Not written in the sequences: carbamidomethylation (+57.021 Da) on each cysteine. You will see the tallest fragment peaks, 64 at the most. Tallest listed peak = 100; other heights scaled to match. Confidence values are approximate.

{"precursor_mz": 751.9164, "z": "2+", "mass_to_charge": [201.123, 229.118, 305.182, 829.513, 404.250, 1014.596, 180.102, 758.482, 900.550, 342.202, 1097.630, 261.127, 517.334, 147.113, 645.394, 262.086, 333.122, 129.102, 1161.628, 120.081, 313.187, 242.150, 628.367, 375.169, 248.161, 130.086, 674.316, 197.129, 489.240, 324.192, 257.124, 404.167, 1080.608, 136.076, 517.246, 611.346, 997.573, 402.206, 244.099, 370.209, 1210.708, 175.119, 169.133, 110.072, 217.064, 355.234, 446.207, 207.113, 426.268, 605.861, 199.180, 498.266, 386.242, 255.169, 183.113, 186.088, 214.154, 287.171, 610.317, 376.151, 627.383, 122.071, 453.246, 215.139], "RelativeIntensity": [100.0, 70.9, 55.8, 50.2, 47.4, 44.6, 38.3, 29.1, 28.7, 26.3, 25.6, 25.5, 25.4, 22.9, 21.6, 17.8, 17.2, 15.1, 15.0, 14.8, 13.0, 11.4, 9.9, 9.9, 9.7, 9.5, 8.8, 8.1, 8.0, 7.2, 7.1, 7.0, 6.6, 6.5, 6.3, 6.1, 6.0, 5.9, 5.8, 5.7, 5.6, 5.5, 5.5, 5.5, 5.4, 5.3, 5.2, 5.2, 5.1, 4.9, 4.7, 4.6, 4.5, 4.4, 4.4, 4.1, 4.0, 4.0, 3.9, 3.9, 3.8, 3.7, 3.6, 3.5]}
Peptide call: DIIM(ox)NAALQIVGTK (99%)
Molecular formula: C65H115N17O21S | Precursor mass error: +0.6 ppm | Share of listed intensity explained: 82% | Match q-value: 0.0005 | Neutral mass: 1501.818 Da | Order not fixed by the main ion series: D1-I2
Labelled peaks: 129.102 (y1-H2O) | 130.086 (y1-NH3) | 147.113 (y1) | 186.088 (NA internal) | 201.123 (a2) | 214.154 (LQ-CO internal) | 229.118 (b2) | 242.150 (LQ internal) | 248.161 (y2) | 257.124 (NAA internal) | 261.127 (IM(ox) internal) | 262.086 (M(ox)N internal) | 287.171 (y3-H2O) | 305.182 (y3) | 313.187 (ALQ internal) | 324.192 (b3-H2O) | 333.122 (M(ox)NA internal) | 342.202 (b3) | 355.234 (LQI internal) | 370.209 (NAAL internal) | 375.169 (IM(ox)N internal) | 386.242 (y4-H2O) | 404.250 (y4) | 426.268 (ALQI internal) | 446.207 (IM(ox)NA internal) | 489.240 (b4) | 517.334 (y5) | 610.317 (b6-CH4SO) | 627.383 (y6-H2O) | 628.367 (y6-NH3) | 645.394 (y6) | 674.316 (b6) | 758.482 (y7) | 829.513 (y8) | 900.550 (y9) | 997.573 (y10-NH3) | 1014.596 (y10) | 1097.630 (y11-CH4SO) | 1161.628 (y11) | 1210.708 (y12-CH4SO)

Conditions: The study covers Spodoptera frugiperda and Trichoplusia ni. Experimental condition: strain: Sf21; material: cells; extract: tryptic peptides, high pH reversed-phase prefractionated; method: MaxQuant Andromeda peak list, HCD FTMS. Proteolysis: trypsin. Fragment m/z values are singly charged equivalents where a charge could be assigned, and as recorded otherwise.